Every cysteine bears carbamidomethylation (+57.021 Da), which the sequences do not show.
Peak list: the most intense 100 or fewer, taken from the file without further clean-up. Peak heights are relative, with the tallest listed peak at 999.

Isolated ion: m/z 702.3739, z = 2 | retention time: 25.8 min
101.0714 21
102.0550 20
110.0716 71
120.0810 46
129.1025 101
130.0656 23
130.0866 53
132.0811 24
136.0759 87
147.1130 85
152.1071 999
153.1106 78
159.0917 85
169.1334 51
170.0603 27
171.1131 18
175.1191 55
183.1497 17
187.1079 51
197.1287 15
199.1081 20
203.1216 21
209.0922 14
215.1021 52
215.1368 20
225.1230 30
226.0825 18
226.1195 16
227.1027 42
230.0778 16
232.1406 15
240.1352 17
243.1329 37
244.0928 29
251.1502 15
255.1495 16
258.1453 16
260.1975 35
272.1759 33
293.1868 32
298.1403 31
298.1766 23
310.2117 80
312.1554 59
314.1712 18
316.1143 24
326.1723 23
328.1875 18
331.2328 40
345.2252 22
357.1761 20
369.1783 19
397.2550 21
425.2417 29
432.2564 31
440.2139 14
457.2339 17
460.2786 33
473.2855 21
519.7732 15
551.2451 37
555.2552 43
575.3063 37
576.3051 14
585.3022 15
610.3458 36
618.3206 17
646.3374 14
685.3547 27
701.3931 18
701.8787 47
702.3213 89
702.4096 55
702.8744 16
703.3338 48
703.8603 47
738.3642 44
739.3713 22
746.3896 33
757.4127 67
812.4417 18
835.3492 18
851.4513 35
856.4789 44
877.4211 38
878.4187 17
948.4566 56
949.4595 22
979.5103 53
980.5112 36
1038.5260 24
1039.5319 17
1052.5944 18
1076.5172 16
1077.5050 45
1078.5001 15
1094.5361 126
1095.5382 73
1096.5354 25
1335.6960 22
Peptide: LK(+68.03)DGALYDEALK (99%)
Elemental formula: C64H102N14O21
Intensity explained: 29%
Bonds covered: 9 of 11
Protein's organism: Escherichia coli
Observed mass: 1402.733 Da
What each peak is:
102.0550	imm(E)
129.1025	y_1-H2O+
130.0866	y_1-NH3+
136.0759	imm(Y)
147.1130	y_1+
244.0928	int(DGA)
260.1975	y_2+
293.1868	b_2-NH3+
310.2117	b_2+
314.1712	int(EAL)
316.1143	int(DEA)
331.2328	y_3+
357.1761	int(DGAL)
369.1783	int(K(+68.03)DG)
425.2417	b_3+
440.2139	int(K(+68.03)DGA)
460.2786	y_4+
575.3063	y_5+
576.3051	y_5+ 13C
738.3642	y_6+
739.3713	y_6+ 13C
851.4513	y_7+
979.5103	y_9+
980.5112	y_9+ 13C
1076.5172	y_10-H2O+
1077.5050	y_10-NH3+
1078.5001	y_10-NH3+ 13C
1094.5361	y_10+
1095.5382	y_10+ 13C
1096.5354	y_10+ 13C2

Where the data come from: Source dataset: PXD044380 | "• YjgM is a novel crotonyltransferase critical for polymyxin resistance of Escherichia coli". Taxon: Escherichia coli. Experimental condition: material: whole-cell protein; genotype: wild type; extract: crotonyl-lysine peptide enrichment. enzyme=trypsin. Which instrument and fragmentation? Q Exactive and HCD.